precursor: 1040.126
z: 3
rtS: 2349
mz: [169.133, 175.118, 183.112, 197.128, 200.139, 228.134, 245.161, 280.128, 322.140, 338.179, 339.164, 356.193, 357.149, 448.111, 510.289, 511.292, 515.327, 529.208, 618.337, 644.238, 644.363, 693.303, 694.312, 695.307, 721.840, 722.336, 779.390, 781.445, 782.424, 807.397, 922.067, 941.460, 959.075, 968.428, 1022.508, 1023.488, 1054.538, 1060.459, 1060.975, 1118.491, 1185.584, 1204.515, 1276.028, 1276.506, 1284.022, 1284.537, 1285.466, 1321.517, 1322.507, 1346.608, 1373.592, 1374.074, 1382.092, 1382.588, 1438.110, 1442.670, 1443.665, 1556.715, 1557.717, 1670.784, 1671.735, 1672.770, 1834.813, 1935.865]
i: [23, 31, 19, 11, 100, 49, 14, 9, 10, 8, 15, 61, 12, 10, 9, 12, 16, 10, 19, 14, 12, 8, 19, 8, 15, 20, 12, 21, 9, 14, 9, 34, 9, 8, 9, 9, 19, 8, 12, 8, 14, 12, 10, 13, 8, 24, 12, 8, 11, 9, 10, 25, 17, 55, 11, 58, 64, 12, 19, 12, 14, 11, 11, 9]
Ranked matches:
#1 NLQPVC(+57.02)GDDGQTYNNPC(+57.02)MLC(+57.02)HENLIR (prob. 99%)
Modifications: carbamidomethylation on C6, carbamidomethylation on C17 and carbamidomethylation on C20
Formula: C127H200N40O44S4
Intensity explained: 60%
Cleavages seen: 14 of 25
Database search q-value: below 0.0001
Taxon: Bos taurus
Neutral mass: 3117.356 Da
Stretches of unproven order: N1-L2, P4-V5, C6-D9, G10-Y13, P16-C17, N23-I25
Annotated peaks: 175.118 -> y1 | 515.327 -> y4 | 644.363 -> y5 | 781.445 -> y6 | 941.460 -> y7 | 1054.538 -> y8 | 1185.584 -> y9 | 1442.670 -> y11 | 721.840 -> y11^2+ | 1556.715 -> y12 | 1670.784 -> y13 | 1060.459 -> y17^2+ | 1284.022 -> y21^2+ | 1382.092 -> y23^2+ | 228.134 -> b2 | 356.193 -> b3 | 1373.592 -> y23-NH3^2+ | 338.179 -> b3-H2O | 339.164 -> b3-NH3 | 695.307 -> b6-NH3 | 200.139 -> a2 | 169.133 -> internal-PV-CO | 197.128 -> internal-PV | 448.111 -> internal-C(+57.02)GDD | 529.208 -> internal-PVC(+57.02)GD | 644.238 -> internal-PVC(+57.02)GDD | 722.336 -> y11^2+ isotope | 1443.665 -> y11 isotope | 1557.717 -> y12 isotope

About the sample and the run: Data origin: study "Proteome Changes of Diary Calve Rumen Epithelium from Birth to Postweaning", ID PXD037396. The sample analysed here came from Bos taurus. Recorded for this sample: strain: Holstein; material: rumen epithelium. Digestion: trypsin. Mass spectrometer: Q Exactive HF. Fragmentation method: HCD.